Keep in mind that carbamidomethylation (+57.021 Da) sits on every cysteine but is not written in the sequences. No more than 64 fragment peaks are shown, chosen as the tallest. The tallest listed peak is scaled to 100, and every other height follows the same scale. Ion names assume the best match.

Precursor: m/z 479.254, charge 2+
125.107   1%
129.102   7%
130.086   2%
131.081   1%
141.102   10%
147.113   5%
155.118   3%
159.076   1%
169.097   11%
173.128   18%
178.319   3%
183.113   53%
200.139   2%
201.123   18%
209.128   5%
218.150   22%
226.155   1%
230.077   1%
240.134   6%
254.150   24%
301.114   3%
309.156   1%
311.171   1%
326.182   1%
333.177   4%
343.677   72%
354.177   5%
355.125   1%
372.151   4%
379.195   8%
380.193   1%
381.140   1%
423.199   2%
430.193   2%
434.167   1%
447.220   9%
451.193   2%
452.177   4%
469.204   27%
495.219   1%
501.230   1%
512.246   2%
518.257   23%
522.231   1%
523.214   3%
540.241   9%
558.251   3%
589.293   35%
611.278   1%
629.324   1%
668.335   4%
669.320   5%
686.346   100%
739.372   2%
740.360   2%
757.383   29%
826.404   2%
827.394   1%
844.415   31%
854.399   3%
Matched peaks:
y1 +K: 147.113
y2 +A: 218.150
y3 +D: 333.177
y4 +N: 447.220
y5 +A: 518.257
y6 +A: 589.293
y7 +P: 686.346
y7++: 343.677
y8 +A: 757.383
y8++: 379.195
y9 +S: 844.415
b2 +LS: 201.123
b8: 740.360
y1-H2O: 129.102
y1-NH3: 130.086
y2-H2O: 200.139
y4-NH3: 430.193
y5-NH3: 501.230
y7-H2O: 668.335
y7-NH3: 669.320
y8-H2O: 739.372
y9-H2O: 826.404
y9-NH3: 827.394
b2-H2O: 183.113
b3-H2O: 254.150
a2: 173.128
int. SA-CO: 131.081
int. AP-CO: 141.102
int. SA: 159.076
int. AP: 169.097
int. ND: 230.077
int. APA: 240.134
int. AND: 301.114
int. APAA: 311.171
int. PAAN: 354.177
int. AAND: 372.151
int. PAAND: 469.204
int. PAANDA: 540.241
Best hit: LSAPAANDAK (0.99)
Modifications: none; Formula: C40H68N12O15; Calculated monoisotopic mass: 956.4927 Da; Intensity explained: 92%; Bonds covered: 9 of 9; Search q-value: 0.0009; Measured neutral mass: 956.493 Da; Cleavage: one end was not made by the enzyme

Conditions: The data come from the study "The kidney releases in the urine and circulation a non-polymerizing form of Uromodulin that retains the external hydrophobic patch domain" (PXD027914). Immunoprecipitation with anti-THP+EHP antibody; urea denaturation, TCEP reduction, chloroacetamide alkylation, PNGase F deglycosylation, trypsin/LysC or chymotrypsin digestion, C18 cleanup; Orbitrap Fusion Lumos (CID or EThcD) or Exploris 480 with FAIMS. Recorded for this sample: organism: Homo sapiens; method: Orbitrap Fusion Lumos, trypsin digest, EThcD. The protein sample was treated with trypsin for digestion. Dissociation method: HCD.